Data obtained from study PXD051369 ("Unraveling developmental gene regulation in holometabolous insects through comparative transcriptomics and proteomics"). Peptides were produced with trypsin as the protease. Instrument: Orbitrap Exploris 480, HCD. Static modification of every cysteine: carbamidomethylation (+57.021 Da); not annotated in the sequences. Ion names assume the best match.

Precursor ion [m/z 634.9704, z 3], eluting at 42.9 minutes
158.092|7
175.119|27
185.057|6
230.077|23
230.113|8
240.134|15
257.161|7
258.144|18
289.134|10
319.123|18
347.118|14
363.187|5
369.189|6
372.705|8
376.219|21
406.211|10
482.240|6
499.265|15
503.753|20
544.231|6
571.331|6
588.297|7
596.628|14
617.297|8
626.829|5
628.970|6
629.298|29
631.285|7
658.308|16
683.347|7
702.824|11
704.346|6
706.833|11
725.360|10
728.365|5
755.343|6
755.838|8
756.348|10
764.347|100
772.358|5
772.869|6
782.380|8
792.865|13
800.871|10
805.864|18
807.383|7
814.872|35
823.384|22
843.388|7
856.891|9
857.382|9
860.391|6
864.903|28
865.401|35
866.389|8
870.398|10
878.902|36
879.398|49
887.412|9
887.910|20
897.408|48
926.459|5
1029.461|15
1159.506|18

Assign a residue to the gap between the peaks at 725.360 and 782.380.
Gap 57.020: glycine (G), residue mass 57.021.

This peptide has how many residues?
Its length is 16 residues.

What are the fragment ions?
230.077 b2; 230.113 internal TQ; 257.161 y2-H2O; 258.144 y2-NH3; 363.187 b6^2; 369.189 internal DRP; 372.705 y6^2; 376.219 y3; 482.240 b4-NH3; 499.265 b4; 503.753 y8^2; 588.297 y5; 596.628 y15^3; 628.970 precursor-H2O^3; 629.298 precursor-NH3^3; 658.308 b11^2; 702.824 y12^2; 706.833 b12^2; 725.360 b6; 755.343 b13-H2O^2; 755.838 b13-NH3^2; 764.347 b13^2; 772.358 y13-NH3^2; 782.380 b7; 805.864 b14-H2O^2; 814.872 b14^2; 878.902 b15^2; 879.398 b8-H2O; 897.408 b8; 1159.506 b10

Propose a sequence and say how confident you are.
DNLRPEGDFDRPDTQK (0.99)